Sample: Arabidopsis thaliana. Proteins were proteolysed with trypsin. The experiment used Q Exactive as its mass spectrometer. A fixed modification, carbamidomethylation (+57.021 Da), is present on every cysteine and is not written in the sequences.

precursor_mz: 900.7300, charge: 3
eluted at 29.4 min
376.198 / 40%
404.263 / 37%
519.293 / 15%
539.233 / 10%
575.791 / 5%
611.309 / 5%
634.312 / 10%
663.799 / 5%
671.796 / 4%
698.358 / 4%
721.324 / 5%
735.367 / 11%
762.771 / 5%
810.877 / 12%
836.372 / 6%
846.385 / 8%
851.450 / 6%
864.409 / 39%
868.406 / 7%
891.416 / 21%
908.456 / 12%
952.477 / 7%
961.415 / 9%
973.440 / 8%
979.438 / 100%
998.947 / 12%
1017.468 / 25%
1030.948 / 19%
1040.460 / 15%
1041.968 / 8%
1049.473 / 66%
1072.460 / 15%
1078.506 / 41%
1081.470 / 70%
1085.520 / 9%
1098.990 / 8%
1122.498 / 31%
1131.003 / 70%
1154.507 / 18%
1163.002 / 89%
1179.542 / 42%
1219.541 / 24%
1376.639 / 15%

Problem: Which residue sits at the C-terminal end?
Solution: That is lysine (K).

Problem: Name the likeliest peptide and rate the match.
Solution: DFLYTDM(ox)KTENM(ox)TVDETDDTRK, probability 99%

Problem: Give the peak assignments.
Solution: 404.263: y3 +TRK; 519.293: y4 +D; 634.312: y5 +D; 735.367: y6 +T; 864.409: y7 +E; 979.438: y8 +D; 1078.506: y9 +V; 1179.542: y10 +T; 663.799: y11²⁺ +M(ox); 973.440: y16²⁺; 1030.948: y17²⁺ +D; 1081.470: y18²⁺ +T; 1163.002: y19²⁺ +Y; 1219.541: y20²⁺ +L; 1376.639: y12-CH4SO; 998.947: y17-CH4SO²⁺; 1049.473: y18-CH4SO²⁺; 1072.460: y18-H2O²⁺; 1131.003: y19-CH4SO²⁺

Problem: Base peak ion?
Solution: m/z 979.438 represents y8, namely the last 8 residues (DETDDTRK), charge 1+.